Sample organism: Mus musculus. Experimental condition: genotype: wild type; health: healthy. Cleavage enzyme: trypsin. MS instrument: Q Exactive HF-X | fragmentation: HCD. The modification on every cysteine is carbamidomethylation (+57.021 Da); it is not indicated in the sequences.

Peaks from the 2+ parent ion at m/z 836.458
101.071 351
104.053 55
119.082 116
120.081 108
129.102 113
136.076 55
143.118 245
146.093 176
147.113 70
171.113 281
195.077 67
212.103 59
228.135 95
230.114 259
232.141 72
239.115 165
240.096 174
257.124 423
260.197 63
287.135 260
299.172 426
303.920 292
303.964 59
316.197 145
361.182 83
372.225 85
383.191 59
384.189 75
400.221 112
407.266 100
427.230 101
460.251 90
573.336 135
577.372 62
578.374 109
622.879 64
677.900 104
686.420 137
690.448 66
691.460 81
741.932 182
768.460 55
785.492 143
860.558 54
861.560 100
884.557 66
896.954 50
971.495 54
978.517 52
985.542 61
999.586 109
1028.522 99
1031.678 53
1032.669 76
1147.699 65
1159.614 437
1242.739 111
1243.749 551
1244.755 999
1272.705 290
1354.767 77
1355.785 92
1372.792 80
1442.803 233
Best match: TQGLLCDVVILVEGR
P(correct): 99%
Modifications: only the fixed ones; Chemical formula: C72H126N20O23S; Monoisotopic mass: 1670.9025 Da; Intensity explained: 31%; Cleavages seen: 12 of 14; Protein match: Zinc finger and BTB domain-containing protein 7A (Zbtb7a, O88939); Species: Mus musculus; Neutral mass: 1670.901 Da
Ion assignments: imm(Q) = 101.071; b2-H2O = 212.103; b2 = 230.114; y2 = 232.141; b3 = 287.135; y3 = 361.182; a4 = 372.225; b4-NH3 = 383.191; b4 = 400.221; y4 = 460.251; y5 = 573.336; y6 = 686.420; y7-NH3 = 768.460; y7 = 785.492; y8 = 884.557; y9 = 999.586; y10 = 1159.614; y11 = 1272.705; y13 = 1442.803
Probably co-isolated: AVQQPDGLAVLGIFLK (2+), giving y1 = 147.113; b2 = 171.113; y2 = 260.197; b3 = 299.172; y3 = 407.266; b4 = 427.230; y5 = 577.372; y8 = 860.558